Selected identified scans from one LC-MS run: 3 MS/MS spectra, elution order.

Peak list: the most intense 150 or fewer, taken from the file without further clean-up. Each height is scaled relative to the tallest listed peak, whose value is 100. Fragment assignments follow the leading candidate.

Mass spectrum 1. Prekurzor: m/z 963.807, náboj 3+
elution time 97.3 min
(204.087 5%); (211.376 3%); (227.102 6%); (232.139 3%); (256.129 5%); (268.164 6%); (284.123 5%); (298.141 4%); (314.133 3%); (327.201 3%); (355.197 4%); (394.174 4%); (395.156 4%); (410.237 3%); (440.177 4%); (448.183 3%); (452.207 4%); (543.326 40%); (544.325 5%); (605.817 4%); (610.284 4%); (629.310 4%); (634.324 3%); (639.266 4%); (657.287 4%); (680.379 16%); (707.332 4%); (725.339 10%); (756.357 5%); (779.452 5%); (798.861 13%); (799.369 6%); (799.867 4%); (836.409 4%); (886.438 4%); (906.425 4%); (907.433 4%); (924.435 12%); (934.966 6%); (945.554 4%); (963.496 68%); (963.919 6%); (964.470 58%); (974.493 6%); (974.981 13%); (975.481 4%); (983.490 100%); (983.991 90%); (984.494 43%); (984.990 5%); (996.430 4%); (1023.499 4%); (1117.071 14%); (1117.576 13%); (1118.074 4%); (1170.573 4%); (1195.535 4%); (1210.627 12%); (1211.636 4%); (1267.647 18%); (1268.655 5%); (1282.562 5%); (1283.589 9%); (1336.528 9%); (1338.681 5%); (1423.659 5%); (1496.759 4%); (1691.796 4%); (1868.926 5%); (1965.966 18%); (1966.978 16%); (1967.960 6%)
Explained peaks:
m/z 227.102: internal-PE
m/z 232.139: y2
m/z 256.129: internal-SPA
m/z 268.164: internal-PAV
m/z 284.123: internal-GPE
m/z 314.133: internal-PES
m/z 355.197: internal-SPAV
m/z 543.326: y5
m/z 544.325: y5 13C
m/z 605.817: y11++
m/z 634.324: y12++
m/z 639.266: b7-H2O
m/z 657.287: b7
m/z 680.379: y6
m/z 779.452: y7
m/z 886.438: y18++
m/z 906.425: b10-H2O
m/z 907.433: b10-H2O 13C
m/z 924.435: b10
m/z 934.966: y19++
m/z 974.493: y20-H2O++
m/z 974.981: y20-NH3++
m/z 975.481: y20-NH3++ 13C
m/z 983.490: y20++
m/z 983.991: y20++ 13C
m/z 984.494: y20++ 13C2
m/z 984.990: y20++ 13C3
m/z 1117.071: y23++
m/z 1117.576: y23++ 13C
m/z 1118.074: y23++ 13C2
m/z 1210.627: y11
m/z 1211.636: y11 13C
m/z 1267.647: y12
m/z 1268.655: y12 13C
m/z 1338.681: y13
m/z 1496.759: y15
m/z 1868.926: y19
m/z 1965.966: y20
m/z 1966.978: y20 13C
Call: AQGPESSPAVPPTSSGTAGPGNYVHPLTGR (prob. 90%)
Modifications: none

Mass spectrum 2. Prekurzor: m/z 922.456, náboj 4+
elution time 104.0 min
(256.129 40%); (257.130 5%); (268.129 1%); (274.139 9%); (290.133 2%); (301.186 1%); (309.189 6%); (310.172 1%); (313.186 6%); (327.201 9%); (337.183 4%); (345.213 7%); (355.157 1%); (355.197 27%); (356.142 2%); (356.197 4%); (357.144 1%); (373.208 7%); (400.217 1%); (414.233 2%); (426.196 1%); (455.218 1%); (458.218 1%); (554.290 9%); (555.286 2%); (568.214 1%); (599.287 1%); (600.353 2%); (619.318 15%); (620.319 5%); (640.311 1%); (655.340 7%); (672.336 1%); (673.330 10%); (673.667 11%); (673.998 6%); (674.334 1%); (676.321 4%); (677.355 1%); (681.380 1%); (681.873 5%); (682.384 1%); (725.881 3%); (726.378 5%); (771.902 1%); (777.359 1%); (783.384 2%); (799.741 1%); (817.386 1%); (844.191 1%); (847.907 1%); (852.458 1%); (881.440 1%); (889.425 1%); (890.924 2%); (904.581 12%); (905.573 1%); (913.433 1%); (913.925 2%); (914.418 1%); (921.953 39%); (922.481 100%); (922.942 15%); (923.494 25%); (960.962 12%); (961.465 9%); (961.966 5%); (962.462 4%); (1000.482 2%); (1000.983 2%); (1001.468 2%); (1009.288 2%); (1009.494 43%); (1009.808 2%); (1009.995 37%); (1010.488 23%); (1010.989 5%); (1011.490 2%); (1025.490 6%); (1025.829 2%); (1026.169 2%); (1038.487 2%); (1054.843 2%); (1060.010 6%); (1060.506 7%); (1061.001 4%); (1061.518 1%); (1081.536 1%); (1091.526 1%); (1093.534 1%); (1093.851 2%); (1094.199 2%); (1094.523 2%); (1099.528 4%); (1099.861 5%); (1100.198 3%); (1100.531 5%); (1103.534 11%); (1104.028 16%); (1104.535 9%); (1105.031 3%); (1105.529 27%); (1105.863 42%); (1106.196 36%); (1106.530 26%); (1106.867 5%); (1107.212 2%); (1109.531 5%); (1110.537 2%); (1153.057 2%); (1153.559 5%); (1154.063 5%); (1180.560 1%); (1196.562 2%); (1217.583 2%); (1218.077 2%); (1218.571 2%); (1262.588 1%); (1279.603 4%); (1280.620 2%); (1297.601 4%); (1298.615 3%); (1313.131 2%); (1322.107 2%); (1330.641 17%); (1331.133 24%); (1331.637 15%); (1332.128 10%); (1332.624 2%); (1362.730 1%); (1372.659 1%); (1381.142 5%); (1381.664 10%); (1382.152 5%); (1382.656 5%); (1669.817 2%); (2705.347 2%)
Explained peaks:
m/z 256.129: b3-H2O
m/z 257.130: b3-H2O 13C
m/z 274.139: b3
m/z 290.133: y5++
m/z 309.189: internal-KTP-H2O
m/z 313.186: internal-PSK
m/z 327.201: internal-KTP
m/z 345.213: a4
m/z 355.197: b4-H2O
m/z 356.142: internal-PEE
m/z 356.197: b4-H2O 13C
m/z 357.144: internal-PEE 13C
m/z 373.208: b4
m/z 400.217: internal-SPSK
m/z 414.233: internal-PSKT
m/z 426.196: internal-PGSPS
m/z 554.290: b12-NH3++
m/z 673.330: y17+++
m/z 673.667: y17+++ 13C
m/z 673.998: y17+++ 13C2
m/z 674.334: y17+++ 13C3
m/z 676.321: y6
m/z 725.881: y12++
m/z 726.378: y12++ 13C
m/z 777.359: y7
m/z 783.384: y13++
m/z 847.907: y14++
m/z 960.962: y16++
m/z 961.465: y16++ 13C
m/z 961.966: y16++ 13C2
m/z 962.462: y16++ 13C3
m/z 1000.482: y17-H2O++
m/z 1000.983: y17-H2O++ 13C
m/z 1001.468: y9-NH3
m/z 1009.494: y17++
m/z 1009.995: y17++ 13C
m/z 1010.488: y17++ 13C2
m/z 1010.989: y17++ 13C3
m/z 1060.010: y18++
m/z 1060.506: y18++ 13C
m/z 1061.001: y18++ 13C2
m/z 1099.528: b31+++
m/z 1099.861: b31+++ 13C
m/z 1100.198: b31+++ 13C2
m/z 1100.531: b31+++ 13C3
m/z 1103.534: y19++
m/z 1104.028: y19++ 13C
m/z 1104.535: y19++ 13C2
m/z 1105.031: y19++ 13C3
m/z 1105.529: y30+++
m/z 1105.863: y30+++ 13C
m/z 1106.196: y30+++ 13C2
m/z 1106.530: y30+++ 13C3
m/z 1153.057: y20++
m/z 1153.559: y20++ 13C
m/z 1154.063: y20++ 13C2
m/z 1217.583: y21++
m/z 1218.077: y21++ 13C
m/z 1218.571: y21++ 13C2
m/z 1322.107: y23-NH3++
m/z 1330.641: y23++
m/z 1331.133: y23++ 13C
m/z 1331.637: y23++ 13C2
m/z 1332.128: y23++ 13C3
m/z 1372.659: y24-NH3++
m/z 1381.142: y24++
m/z 1669.817: b17
Call: ATTVPGSPSKTPEEVSTPPEEDRLYLQTPTSSER (prob. 90%)
Modifications: none

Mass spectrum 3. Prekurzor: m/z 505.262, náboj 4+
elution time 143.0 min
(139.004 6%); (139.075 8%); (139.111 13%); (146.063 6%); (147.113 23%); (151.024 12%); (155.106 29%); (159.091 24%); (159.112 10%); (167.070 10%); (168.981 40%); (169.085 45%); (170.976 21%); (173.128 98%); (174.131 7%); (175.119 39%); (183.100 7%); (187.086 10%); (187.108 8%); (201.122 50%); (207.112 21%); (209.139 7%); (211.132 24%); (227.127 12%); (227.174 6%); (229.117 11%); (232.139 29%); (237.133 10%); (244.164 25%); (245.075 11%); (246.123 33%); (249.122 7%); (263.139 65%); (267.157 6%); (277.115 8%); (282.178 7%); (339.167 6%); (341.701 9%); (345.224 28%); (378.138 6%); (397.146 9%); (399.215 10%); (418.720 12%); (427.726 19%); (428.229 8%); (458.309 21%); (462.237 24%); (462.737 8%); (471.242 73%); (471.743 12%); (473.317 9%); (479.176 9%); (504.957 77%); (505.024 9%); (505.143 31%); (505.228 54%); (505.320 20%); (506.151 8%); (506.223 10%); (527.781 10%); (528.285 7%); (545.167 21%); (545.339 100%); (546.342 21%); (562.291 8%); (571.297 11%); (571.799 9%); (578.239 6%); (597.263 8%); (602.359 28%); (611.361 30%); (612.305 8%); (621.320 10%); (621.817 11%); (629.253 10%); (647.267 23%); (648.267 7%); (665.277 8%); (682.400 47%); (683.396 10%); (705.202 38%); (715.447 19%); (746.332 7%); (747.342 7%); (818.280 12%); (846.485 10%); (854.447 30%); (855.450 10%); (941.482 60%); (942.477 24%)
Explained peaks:
m/z 159.112: a2
m/z 175.119: y1
m/z 187.108: b2
m/z 232.139: y2
m/z 341.701: y6++
m/z 345.224: y3
m/z 397.146: internal-SGDH
m/z 399.215: y7++
m/z 418.720: y8-H2O++
m/z 427.726: y8++
m/z 428.229: y8++ 13C
m/z 458.309: y4
m/z 462.237: y9-H2O++
m/z 462.737: y9-H2O++ 13C
m/z 471.242: y9++
m/z 471.743: y9++ 13C
m/z 479.176: internal-SFED
m/z 527.781: y10++
m/z 528.285: y10++ 13C
m/z 545.339: y5
m/z 546.342: y5 13C
m/z 562.291: y16+++
m/z 571.297: y11++
m/z 571.799: y11++ 13C
m/z 578.239: b5
m/z 647.267: b6-H2O
m/z 648.267: b6-H2O 13C
m/z 665.277: b6
m/z 682.400: y6
m/z 746.332: b7-H2O
m/z 854.447: y8
m/z 855.450: y8 13C
m/z 941.482: y9
m/z 942.477: y9 13C
Call: VSFEDSVISLSGDHSIIGR (prob. 99%)
Modifications: none

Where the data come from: Species in the dataset: Macaca mulatta and Rattus norvegicus. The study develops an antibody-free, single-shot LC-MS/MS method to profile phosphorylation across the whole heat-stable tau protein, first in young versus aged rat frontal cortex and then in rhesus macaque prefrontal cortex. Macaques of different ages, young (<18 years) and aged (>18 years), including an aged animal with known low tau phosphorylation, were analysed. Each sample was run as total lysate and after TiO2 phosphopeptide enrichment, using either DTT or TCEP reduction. Recorded for this sample: material: dorsolateral prefrontal cortex; time: 19.5 years of age; age group: aged, low tau phosphorylation; extract: heat-stable fraction, total lysate (unenriched). Proteins were subjected to digestion with trypsin. Instrument for these spectra: Q Exactive.